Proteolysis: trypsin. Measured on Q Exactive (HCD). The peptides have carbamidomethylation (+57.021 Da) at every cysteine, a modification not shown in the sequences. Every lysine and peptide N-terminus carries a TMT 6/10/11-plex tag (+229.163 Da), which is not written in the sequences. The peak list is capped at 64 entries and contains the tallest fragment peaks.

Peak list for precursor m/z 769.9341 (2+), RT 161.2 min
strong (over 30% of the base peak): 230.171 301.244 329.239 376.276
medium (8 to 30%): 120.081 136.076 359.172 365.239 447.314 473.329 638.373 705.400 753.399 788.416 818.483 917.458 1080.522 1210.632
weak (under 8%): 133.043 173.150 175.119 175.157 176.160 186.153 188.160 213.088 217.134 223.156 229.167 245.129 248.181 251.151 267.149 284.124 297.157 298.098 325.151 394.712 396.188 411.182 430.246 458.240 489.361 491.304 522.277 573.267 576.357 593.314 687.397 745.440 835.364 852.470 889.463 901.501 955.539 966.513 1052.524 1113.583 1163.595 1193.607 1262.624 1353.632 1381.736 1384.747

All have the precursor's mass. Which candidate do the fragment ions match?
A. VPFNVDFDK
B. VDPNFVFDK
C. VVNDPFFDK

A fits best. Matches (b and y ions) = 12 for A, 7 for B and 7 for C.

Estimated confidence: 99%
Identified fragments: 376.276 is y1+, 491.304 is y2+, 638.373 is y3+, 753.399 is y4+, 852.470 is y5+, 966.513 is y6+, 1113.583 is y7+, 1210.632 is y8+, 329.239 is b1+, 687.397 is b4+, 901.501 is b6+, 1163.595 is b8+, 1193.607 is y8-NH3+, 301.244 is a1+, 359.172 is internal-PFN, 458.240 is internal-PFNV, 573.267 is internal-PFNVD, 120.081 is Imm-F, 230.171 is intact tag